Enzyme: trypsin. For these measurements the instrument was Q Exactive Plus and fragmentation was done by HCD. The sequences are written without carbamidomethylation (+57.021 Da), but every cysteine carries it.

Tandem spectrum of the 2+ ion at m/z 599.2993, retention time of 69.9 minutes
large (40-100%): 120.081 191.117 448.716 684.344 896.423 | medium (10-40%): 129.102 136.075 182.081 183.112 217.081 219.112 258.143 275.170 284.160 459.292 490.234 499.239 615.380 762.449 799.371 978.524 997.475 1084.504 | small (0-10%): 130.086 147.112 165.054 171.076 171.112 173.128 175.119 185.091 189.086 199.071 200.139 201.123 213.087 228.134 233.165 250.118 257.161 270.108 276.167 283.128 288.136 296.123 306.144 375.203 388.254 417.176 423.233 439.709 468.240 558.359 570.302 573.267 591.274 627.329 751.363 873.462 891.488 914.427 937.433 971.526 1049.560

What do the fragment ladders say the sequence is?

The neutral mass of the precursor (m/z 599.2993, 2+) is 1196.584 Da.

Reading the y ions from the C-terminus, with water plus a proton (19.018) as the start:
y1 175.119: +156.101 = R
y2 276.167: +101.048 = T
y3 423.233: +147.066 = F
y4 570.302: +147.069 = F
y5 627.329: +57.027 = G
y6 684.344: +57.015 = G
y7 799.371: +115.027 = D
y8 896.423: +97.052 = P
y9 997.475: +101.052 = T
y10 1084.504: +87.029 = S
Step from the final y ion to the whole peptide (MH+): 113.09 = L/I

Result: ISTPDGGFFTR, 1196.583 Da (calculated). Caveat: nothing in these steps tells L from I.

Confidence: confident
Fragment assignments:
| m/z | ion |
|---|---|
| 120.081 | Imm-F |
| 896.423 | y8 |
| 448.716 | y8^2 |
| 684.344 | y6 |
| 799.371 | y7 |
| 490.234 | y9-18^2 |
| 284.160 | b3-18 |
| 183.112 | b2-18 |
| 1084.504 | y10 |
| 499.239 | y9^2 |
| 997.475 | y9 |
| 175.119 | y1 |
| 173.128 | a2 |
| 201.123 | b2 |
| 213.087 | int. PD |
| 189.086 | int. ST |
| 171.076 | int. ST-18 |
| 423.233 | y3 |
| 627.329 | y5 |
| 439.709 | y8-18^2 |
| 270.108 | int. PDG |
| 570.302 | y4 |
| 185.091 | int. PD-28 |
| 276.167 | y2 |
Likely co-fragmented peptide: FASEFGVAIQK, 2+, precursor 598.82. Ions: y1 147.112, b2 219.112, y2 275.170, b3 306.144, y3 388.254, y4 459.292, y5 558.359, y6 615.380, y7 762.449, y8 891.488, y9 978.524, y10 1049.560